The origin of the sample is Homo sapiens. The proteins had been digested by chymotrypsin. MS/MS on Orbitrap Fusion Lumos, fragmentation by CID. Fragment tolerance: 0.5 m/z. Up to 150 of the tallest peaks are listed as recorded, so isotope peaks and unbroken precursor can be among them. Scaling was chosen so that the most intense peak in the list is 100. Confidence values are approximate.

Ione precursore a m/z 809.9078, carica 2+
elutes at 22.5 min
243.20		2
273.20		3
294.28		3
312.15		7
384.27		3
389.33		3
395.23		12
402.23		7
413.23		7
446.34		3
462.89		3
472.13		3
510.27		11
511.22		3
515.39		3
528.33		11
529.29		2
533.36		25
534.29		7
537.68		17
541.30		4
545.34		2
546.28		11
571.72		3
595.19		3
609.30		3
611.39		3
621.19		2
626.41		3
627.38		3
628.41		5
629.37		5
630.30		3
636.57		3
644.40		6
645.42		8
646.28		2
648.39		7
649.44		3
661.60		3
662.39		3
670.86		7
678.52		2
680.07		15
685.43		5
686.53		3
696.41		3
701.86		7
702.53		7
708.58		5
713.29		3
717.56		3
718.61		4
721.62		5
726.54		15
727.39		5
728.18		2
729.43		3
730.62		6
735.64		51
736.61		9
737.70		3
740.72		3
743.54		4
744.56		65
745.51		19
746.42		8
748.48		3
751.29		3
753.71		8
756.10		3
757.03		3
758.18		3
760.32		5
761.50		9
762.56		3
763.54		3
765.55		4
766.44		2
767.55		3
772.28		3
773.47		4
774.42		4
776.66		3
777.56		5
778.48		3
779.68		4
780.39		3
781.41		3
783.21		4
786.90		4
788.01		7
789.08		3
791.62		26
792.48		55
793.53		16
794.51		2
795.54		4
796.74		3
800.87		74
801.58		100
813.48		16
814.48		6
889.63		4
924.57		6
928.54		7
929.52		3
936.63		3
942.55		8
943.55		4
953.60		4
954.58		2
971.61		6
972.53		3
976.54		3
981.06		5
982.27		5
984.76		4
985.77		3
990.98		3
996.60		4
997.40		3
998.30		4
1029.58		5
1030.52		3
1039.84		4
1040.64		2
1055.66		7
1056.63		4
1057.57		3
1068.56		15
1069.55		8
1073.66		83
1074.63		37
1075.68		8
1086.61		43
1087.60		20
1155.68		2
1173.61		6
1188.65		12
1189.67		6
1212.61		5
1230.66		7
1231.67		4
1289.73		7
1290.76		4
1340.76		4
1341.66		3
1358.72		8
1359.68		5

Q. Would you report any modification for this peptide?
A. No, nothing to report.

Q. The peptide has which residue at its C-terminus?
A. The residue is leucine or isoleucine (L/I).

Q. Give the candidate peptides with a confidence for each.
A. ESLTDPSKLDSGKEL (confidence 0.99)

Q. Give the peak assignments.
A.
389.33 y3
446.34 y4
533.36 y5
648.39 y6
761.50 y7
889.63 y8
1073.66 y10
537.68 y10(2+)
1188.65 y11
1289.73 y12
645.42 y12(2+)
546.28 b5
971.61 b9
1086.61 b10
1173.61 b11
1230.66 b12
1358.72 b13
680.07 b13(2+)
744.56 b14(2+)
243.20 y2-H2O
515.39 y5-H2O
1055.66 y10-H2O
413.23 b4-H2O
528.33 b5-H2O
953.60 b9-H2O
1068.56 b10-H2O
1155.68 b11-H2O
1212.61 b12-H2O
1340.76 b13-H2O
800.87 p-H2O(2+)
529.29 b5-H2O M+1
534.29 y5 M+1
649.44 y6 M+1
762.56 y7 M+1
972.53 b9 M+1
1074.63 y10 M+1
1087.60 b10 M+1
1189.67 y11 M+1
1231.67 b12 M+1
1290.76 y12 M+1
1359.68 b13 M+1